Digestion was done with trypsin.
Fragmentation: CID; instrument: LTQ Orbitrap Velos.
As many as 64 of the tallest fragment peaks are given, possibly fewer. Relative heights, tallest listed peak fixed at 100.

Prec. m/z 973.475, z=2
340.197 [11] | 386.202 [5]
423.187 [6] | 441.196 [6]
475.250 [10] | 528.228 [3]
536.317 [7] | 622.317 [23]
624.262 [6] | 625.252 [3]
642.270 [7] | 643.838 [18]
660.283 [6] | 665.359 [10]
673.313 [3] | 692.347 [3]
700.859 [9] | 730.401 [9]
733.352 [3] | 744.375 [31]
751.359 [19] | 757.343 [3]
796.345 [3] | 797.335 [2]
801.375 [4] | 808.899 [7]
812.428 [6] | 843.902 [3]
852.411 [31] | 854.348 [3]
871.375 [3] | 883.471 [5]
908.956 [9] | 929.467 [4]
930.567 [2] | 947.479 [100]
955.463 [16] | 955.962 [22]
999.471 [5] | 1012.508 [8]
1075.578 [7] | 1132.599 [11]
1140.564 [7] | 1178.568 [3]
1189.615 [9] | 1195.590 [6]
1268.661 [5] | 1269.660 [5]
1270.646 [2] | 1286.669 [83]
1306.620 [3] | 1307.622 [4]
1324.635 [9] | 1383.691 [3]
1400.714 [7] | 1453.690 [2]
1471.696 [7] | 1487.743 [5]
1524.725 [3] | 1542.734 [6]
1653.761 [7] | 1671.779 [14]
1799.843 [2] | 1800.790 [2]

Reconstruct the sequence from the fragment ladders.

The precursor at m/z 973.475, charge 2+, has a neutral mass of 1944.935 Da.

y series, read from the C-terminus, starting from water plus a proton (19.018):
y 475.250: +456.232 = an unassigned stretch
y 622.317: +147.067 = F
y 751.359: +129.042 = E
y 947.479: +196.120 = a gap that may be P + V (this step gives no order)
y 1075.578: +128.099 = K
y 1132.599: +57.021 = G
y 1189.615: +57.016 = G
y 1286.669: +97.054 = P
y 1400.714: +114.045 = N
y 1487.743: +87.029 = S
From the final y ion to the whole peptide (MH+): 458.20 = an unassigned stretch

b series, read from the N-terminus, beginning at a proton (1.007):
b 660.283: +659.276 = an unassigned stretch
b 871.375: +211.092 = a gap that may be N + P (this step gives no order)
b 999.471: +128.096 = K
b 1195.590: +196.119 = a gap that may be P + V (this step gives no order)
b 1324.635: +129.045 = E
b 1471.696: +147.061 = F
b 1542.734: +71.038 = A
b 1671.779: +129.045 = E
b 1799.843: +128.064 = Q
Remainder from the last b ion to MH+ minus water: 128.09 = K

Result: (458.20 Da)SNPGGK(196.119 Da)EFAEQK, incomplete where a mass is shown.

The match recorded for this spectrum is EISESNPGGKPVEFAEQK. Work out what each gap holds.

EISE accounts for the 458.20 gap (calc. 458.201).
PV accounts for the 196.119 gap (calc. 196.121).
The whole peptide comes to 1944.943 Da, against 1944.935 measured.

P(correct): 0.99
Peak identities: y4 at 475.250; y5 at 622.317; y6 at 751.359; y8 at 947.479; y9 at 1075.578; y10 at 1132.599; y11 at 1189.615; y12 at 1286.669; y12²⁺ at 643.838; y13 at 1400.714; y13²⁺ at 700.859; y14 at 1487.743; y14²⁺ at 744.375; y15²⁺ at 808.899; y16²⁺ at 852.411; y17²⁺ at 908.956; b6 at 660.283; b9 at 871.375; b10 at 999.471; b12 at 1195.590; b13 at 1324.635; b14 at 1471.696; b15 at 1542.734; b16 at 1671.779; b17 at 1799.843; y3-H2O at 386.202; y6-H2O at 733.352; y8-H2O at 929.467; y12-H2O at 1268.661; y13-NH3 at 1383.691; y13-NH3²⁺ at 692.347; y16-NH3²⁺ at 843.902; b4-H2O at 441.196; b5-H2O at 528.228; b6-H2O at 642.270; b8-H2O at 796.345; b8-NH3 at 797.335; b9-NH3 at 854.348; b12-NH3 at 1178.568; b13-H2O at 1306.620; b14-H2O at 1453.690; b15-H2O at 1524.725; b16-H2O at 1653.761; int PGGK at 340.197; int PGGKPV at 536.317; int PVEFAE at 673.313; y12-H2O isotope at 1269.660; b13-H2O isotope at 1307.622